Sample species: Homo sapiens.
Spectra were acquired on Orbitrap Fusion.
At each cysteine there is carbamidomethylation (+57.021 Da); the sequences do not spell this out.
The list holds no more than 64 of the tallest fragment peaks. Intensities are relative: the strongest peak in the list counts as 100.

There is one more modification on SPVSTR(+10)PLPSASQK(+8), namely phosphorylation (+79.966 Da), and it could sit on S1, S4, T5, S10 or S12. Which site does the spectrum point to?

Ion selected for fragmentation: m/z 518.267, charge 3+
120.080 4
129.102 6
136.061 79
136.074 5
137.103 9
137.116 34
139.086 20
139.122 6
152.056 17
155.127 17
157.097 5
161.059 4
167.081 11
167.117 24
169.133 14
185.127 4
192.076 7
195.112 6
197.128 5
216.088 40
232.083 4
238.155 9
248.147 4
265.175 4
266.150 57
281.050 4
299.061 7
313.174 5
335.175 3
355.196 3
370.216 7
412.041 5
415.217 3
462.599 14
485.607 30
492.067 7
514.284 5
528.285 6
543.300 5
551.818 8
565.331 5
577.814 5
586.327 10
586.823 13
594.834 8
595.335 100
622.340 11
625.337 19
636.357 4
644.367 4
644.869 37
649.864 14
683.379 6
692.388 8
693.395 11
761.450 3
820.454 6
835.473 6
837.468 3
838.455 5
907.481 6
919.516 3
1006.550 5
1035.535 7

Localized to S1: S(ph)PVSTR(+10)PLPSASQK(+8). Looking at y11^2+ at 595.335, y12^2+ at 644.869 and y13^2+ at 693.395, the match is with S1, not with S4. Modification at S1 explains y11^2+ at 595.335, y12^2+ at 644.869 and y13^2+ at 693.395; modification at T5 does not. Judged by y11^2+ at 595.335, y6 at 625.337 and y12^2+ at 644.869, the fit is to S1 and not to S10.

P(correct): 99%
Peak annotations:
155.127: y1
370.216: y3
528.285: y5
625.337: y6
313.174: y6^2+
835.473: y8
551.818: y10^2+
595.335: y11^2+
644.869: y12^2+
693.395: y13^2+
462.599: y13^3+
137.116: y1-H2O
265.175: y2-H2O
586.327: y11-H2O^2+
636.357: y12-NH3^2+
167.081: b2-H3PO4
266.150: b3-H3PO4
543.300: b11-H3PO4^2+
485.607: precursor-H3PO4^3+
169.133: internal PV-CO
197.128: internal PV
355.196: internal STR(+10)
586.823: y11-H2O^2+ iso1